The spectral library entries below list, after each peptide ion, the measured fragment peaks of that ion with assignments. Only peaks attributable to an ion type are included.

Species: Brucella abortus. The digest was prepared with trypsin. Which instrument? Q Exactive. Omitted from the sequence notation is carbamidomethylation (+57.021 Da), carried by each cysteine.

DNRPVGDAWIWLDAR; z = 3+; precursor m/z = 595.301
m/z=159.092 h=79 assignment=W immonium
m/z=175.119 h=9 assignment=y1
m/z=246.155 h=84 assignment=y2
m/z=272.176 h=12 assignment=internal WI-CO
m/z=300.171 h=11 assignment=internal WI
m/z=322.165 h=8 assignment=y5-NH3^2+
m/z=361.183 h=13 assignment=y3
m/z=474.267 h=25 assignment=y4
m/z=660.348 h=100 assignment=y5
m/z=754.351 h=35 assignment=b7
m/z=773.435 h=32 assignment=y6
m/z=825.387 h=49 assignment=b8
m/z=983.475 h=19 assignment=a9
m/z=1011.466 h=47 assignment=b9
Estimated confidence: 99%

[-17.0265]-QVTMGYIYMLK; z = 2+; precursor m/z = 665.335
m/z=129.103 h=7 assignment=y1-H2O
m/z=130.087 h=7 assignment=y1-NH3
m/z=136.074 h=25 assignment=Y immonium
m/z=147.114 h=25 assignment=y1
m/z=183.114 h=8 assignment=a2
m/z=249.160 h=7 assignment=internal YI-CO
m/z=260.198 h=28 assignment=y2
m/z=277.155 h=17 assignment=internal YI
m/z=294.144 h=13 assignment=b3-H2O
m/z=295.112 h=5 assignment=internal YM
m/z=312.156 h=72 assignment=b3
m/z=334.176 h=16 assignment=internal GYI
m/z=391.240 h=27 assignment=y3
m/z=408.199 h=7 assignment=internal IYM
m/z=425.183 h=5 assignment=b4-H2O
m/z=440.217 h=6 assignment=internal YIY
m/z=443.197 h=7 assignment=b4
m/z=497.243 h=12 assignment=internal GYIY
m/z=500.218 h=37 assignment=b5
m/z=554.305 h=40 assignment=y4
m/z=663.284 h=6 assignment=b6
m/z=667.386 h=33 assignment=y5
m/z=830.440 h=15 assignment=y6
m/z=887.471 h=100 assignment=y7
m/z=1018.512 h=18 assignment=y8
Estimated confidence: 99%

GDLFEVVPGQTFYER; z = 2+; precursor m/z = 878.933
m/z=120.081 h=3 assignment=F immonium
m/z=175.119 h=4 assignment=y1
m/z=261.160 h=4 assignment=internal LF
m/z=277.118 h=4 assignment=internal FE
m/z=286.140 h=4 assignment=b3
m/z=376.184 h=3 assignment=internal DLF
m/z=562.245 h=4 assignment=b5
m/z=661.314 h=8 assignment=b6
m/z=900.436 h=3 assignment=y7
m/z=997.475 h=100 assignment=y8
m/z=1096.548 h=33 assignment=y9
m/z=1195.607 h=18 assignment=y10
m/z=1324.644 h=11 assignment=y11
Estimated confidence: 99%